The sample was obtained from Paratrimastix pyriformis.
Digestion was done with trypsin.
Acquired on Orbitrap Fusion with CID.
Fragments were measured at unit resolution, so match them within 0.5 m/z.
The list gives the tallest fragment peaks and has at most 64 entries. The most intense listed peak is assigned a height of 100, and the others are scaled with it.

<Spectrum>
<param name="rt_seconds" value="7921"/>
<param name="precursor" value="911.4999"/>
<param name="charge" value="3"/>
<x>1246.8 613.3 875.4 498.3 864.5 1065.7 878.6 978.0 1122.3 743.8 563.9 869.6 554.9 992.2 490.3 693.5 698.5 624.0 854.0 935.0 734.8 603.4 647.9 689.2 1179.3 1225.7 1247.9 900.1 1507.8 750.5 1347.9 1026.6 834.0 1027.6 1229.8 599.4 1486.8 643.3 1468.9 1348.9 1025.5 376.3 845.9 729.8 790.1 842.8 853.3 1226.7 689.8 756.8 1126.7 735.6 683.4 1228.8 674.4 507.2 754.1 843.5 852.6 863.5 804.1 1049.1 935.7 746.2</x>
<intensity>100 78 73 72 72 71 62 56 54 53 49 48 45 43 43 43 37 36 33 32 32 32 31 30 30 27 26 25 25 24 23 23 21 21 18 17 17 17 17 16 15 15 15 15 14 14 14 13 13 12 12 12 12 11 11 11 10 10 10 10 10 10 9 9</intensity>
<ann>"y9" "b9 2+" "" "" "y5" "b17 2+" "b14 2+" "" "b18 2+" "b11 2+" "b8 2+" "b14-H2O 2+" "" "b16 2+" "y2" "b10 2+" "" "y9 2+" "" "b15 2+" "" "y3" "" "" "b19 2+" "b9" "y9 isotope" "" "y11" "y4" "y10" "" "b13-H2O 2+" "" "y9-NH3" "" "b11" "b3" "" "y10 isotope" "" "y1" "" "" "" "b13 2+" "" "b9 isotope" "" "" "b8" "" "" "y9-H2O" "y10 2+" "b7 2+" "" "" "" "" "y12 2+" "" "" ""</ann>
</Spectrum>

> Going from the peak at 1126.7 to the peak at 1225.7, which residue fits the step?
The difference is 99.0, which corresponds to valine (V), residue mass 99.1.

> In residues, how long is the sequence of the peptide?
Number of residues: 20.

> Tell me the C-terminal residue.
Lysine (K).

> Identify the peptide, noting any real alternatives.
1) (tmt)-EHFPTATLVC(cam)TPTALNFLNK(tmt) [99%]

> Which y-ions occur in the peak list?
y1, y2, y3, y4, y5, y9, y10, y11 and y12.

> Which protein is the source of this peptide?
Flavo-diiron protein FprA1 (PAPYR_9608, A0ABQ8UF57), residues 103 to 122.

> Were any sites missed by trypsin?
No missed sites.